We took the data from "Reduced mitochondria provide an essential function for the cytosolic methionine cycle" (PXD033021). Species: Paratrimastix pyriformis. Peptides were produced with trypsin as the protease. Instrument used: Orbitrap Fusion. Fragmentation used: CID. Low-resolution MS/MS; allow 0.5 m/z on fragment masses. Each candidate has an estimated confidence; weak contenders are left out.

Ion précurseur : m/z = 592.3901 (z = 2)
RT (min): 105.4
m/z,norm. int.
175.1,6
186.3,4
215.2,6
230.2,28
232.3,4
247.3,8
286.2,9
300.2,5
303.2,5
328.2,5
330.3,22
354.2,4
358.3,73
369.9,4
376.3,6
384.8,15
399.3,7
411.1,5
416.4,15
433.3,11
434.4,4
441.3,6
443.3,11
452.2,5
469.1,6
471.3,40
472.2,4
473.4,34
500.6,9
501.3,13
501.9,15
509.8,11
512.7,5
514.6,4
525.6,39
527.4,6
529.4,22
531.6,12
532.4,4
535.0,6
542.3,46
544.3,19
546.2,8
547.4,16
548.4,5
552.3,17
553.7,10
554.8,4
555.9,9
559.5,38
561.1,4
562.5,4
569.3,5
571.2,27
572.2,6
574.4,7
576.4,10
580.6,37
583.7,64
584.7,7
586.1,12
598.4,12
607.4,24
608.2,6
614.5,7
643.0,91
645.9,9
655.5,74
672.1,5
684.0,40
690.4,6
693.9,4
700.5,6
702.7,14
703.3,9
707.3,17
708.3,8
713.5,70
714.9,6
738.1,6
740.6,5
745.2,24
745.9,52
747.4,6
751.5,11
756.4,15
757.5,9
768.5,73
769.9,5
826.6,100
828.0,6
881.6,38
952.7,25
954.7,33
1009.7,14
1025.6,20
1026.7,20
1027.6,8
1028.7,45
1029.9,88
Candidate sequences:
#1 [+229.1629]-QIAIILAGR, probability 0.99
Modifications: a TMT 6/10/11-plex tag on the N-terminus
Monoisotopic mass: 1182.7651 Da
Intensity explained: 40%
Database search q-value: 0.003
Protein: 60S ribosomal protein L6-B (PAPYR_9642, A0ABQ8UDH0)
Position in protein: 7-15
Stretches of unproven order: none
Fragment matches:
  826.6 y8
  655.5 b4
  768.5 b5
  358.3 b1
  713.5 y7
  583.7 precursor-H2O 2+
  542.3 b3
  471.3 b2
  881.6 b6
  952.7 b7
  330.3 a1
  529.4 y5
  416.4 y4
  1009.7 b8
  751.5 b5-NH3
  443.3 a2
  286.2 y3-NH3
  399.3 y4-NH3
  175.1 y1
  215.2 y2-NH3
  303.2 y3
  740.6 a5
  472.2 b2 M+1
  232.3 y2